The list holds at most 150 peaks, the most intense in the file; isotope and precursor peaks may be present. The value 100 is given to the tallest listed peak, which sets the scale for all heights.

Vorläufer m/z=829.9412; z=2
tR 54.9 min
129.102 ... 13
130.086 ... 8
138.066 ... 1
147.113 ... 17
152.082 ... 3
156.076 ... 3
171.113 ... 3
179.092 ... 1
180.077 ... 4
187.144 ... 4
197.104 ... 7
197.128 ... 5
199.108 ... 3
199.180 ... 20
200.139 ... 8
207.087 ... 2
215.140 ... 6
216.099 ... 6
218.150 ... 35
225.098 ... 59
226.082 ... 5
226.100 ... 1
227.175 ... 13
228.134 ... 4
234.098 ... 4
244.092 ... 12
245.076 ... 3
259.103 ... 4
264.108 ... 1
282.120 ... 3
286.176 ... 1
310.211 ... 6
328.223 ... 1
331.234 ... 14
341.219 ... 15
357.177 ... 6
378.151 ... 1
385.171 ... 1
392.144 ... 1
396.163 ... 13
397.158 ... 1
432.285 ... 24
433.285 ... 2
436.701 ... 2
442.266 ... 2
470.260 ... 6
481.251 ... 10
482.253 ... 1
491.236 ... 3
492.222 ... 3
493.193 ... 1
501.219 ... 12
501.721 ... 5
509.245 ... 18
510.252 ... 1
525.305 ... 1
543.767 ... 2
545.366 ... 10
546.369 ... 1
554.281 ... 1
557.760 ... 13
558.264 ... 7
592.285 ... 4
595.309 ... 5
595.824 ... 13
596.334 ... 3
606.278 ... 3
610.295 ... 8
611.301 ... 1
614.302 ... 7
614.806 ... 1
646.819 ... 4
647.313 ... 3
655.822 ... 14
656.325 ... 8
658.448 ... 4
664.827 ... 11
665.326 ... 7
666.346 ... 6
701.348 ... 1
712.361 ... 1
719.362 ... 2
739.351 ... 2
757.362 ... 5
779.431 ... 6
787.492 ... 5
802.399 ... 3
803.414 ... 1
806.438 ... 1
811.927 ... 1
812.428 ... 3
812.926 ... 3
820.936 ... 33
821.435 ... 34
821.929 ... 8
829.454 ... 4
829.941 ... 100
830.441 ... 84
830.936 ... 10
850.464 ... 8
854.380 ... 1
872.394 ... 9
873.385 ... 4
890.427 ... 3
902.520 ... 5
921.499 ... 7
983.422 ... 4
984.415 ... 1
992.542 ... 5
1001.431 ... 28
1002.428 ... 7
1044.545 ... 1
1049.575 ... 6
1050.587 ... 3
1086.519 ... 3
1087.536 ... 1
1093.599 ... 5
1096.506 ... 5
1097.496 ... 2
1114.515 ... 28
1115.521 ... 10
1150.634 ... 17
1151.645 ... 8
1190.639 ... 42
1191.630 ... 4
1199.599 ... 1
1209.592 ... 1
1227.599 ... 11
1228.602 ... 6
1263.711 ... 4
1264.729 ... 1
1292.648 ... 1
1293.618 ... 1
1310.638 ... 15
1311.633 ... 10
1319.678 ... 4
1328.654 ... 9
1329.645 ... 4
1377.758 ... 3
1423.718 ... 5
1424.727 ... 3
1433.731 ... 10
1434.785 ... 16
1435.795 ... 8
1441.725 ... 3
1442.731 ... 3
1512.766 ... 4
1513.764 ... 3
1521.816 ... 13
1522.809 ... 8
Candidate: HSGNITFDEIITIAK [near certain]
Elemental formula: C74H119N19O24
Precursor mass error: +0.2 ppm
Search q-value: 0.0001
Protein match: Large ribosomal subunit protein uL11 (PSYICH_LOCUS11507, A0A9P0D3H5)
Observed mass: 1657.868 Da
Stretches of unproven order: none
Peak identities:
129.102	y1-H2O
130.086	y1-NH3
147.113	y1
187.144	IT-CO internal
197.104	a2
197.128	IT-H2O internal
199.180	II-CO internal
200.139	y2-H2O
207.087	b2-H2O
215.140	IT internal
218.150	y2
225.098	b2
226.100	b2 iso1
227.175	II internal
228.134	NI internal
245.076	DE internal
259.103	SGN internal
264.108	b3-H2O
282.120	b3
286.176	TIA internal
310.211	IIT-H2O internal
328.223	IIT internal
331.234	y3
378.151	b4-H2O
392.144	FDE internal
396.163	b4
432.285	y4
433.285	y4 iso1
436.701	b8++
481.251	a5
482.253	a5 iso1
491.236	b5-H2O
492.222	b5-NH3
493.193	TFDE internal
501.219	b9++
501.721	b9++ iso1
509.245	b5
510.252	b5 iso1
545.366	y5
546.369	y5 iso1
557.760	b10++
558.264	b10++ iso1
592.285	b6-H2O
610.295	b6
611.301	b6 iso1
614.302	b11++
614.806	b11++ iso1
655.822	b12-H2O++
656.325	b12-H2O++ iso1
658.448	y6
664.827	b12++
665.326	b12++ iso1
712.361	b13-H2O++
739.351	b7-H2O
757.362	b7
787.492	y7
820.936	precursor-H2O++
821.435	precursor-H2O++ iso1
821.929	precursor-H2O++ iso2
829.941	precursor++
830.441	precursor++ iso1
830.936	precursor++ iso2
854.380	b8-H2O
872.394	b8
902.520	y8
983.422	b9-H2O
1001.431	b9
1002.428	b9 iso1
1086.519	a10
1096.506	b10-H2O
1097.496	b10-NH3
1114.515	b10
1115.521	b10 iso1
1150.634	y10
1151.645	y10 iso1
1199.599	a11
1209.592	b11-H2O
1227.599	b11
1228.602	b11 iso1
1263.711	y11
1310.638	b12-H2O
1311.633	b12-H2O iso1
1328.654	b12
1377.758	y12
1423.718	b13-H2O
1424.727	b13-H2O iso1
1434.785	y13
1435.795	y13 iso1
1441.725	b13
1442.731	b13 iso1
1512.766	b14
1513.764	b14 iso1
1521.816	y14
1522.809	y14 iso1

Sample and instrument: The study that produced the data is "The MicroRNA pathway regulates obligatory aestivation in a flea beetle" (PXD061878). The sample is from Psylliodes chrysocephalus. Sample details: material: whole body, adult females (pool of 4). Enzyme used for proteolysis: trypsin. Instrument used: Q Exactive. Fragmentation used: HCD.